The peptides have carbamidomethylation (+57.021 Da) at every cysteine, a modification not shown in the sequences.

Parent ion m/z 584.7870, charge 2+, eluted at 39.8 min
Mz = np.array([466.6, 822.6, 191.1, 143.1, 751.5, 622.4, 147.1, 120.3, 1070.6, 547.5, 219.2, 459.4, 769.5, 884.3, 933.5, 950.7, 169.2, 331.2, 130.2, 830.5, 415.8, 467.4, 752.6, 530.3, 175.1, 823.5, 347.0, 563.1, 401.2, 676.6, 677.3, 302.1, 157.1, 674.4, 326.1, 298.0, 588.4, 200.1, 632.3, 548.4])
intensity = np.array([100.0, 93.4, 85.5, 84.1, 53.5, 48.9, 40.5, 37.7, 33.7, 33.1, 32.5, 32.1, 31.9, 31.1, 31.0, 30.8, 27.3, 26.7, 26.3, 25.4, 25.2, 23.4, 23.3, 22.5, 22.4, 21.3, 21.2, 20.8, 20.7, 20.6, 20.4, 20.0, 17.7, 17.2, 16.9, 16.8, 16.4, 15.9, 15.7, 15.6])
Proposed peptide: SMQAYEQALK, probability 99%
Mods: none; Elemental formula: C50H81N13O17S; Monoisotopic mass: 1167.5594 Da; Error: +0.0 ppm; Intensity explained: 39%; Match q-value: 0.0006; Order not shown by the fragments: S1-M2, A8-L9
What each peak is:
| m/z | ion |
|---|---|
| 147.1 | y1 |
| 331.2 | y3 |
| 459.4 | y4 |
| 588.4 | y5 |
| 751.5 | y6 |
| 822.6 | y7 |
| 950.7 | y8 |
| 219.2 | b2 |
| 130.2 | y1-NH3 |
| 401.2 | b4-NH3 |
| 191.1 | a2 |
| 752.6 | y6 isotope |
| 823.5 | y7 isotope |

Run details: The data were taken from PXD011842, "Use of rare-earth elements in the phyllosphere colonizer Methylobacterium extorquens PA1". Source organism: Methylorubrum extorquens PA1. Experimental condition: strain: PA1; material: bacterial cells; setting: in planta (Arabidopsis thaliana phyllosphere). Digested with trypsin. Recorded with HCD fragmentation (instrument: Orbitrap Fusion). Fragment tolerance: 0.5 m/z.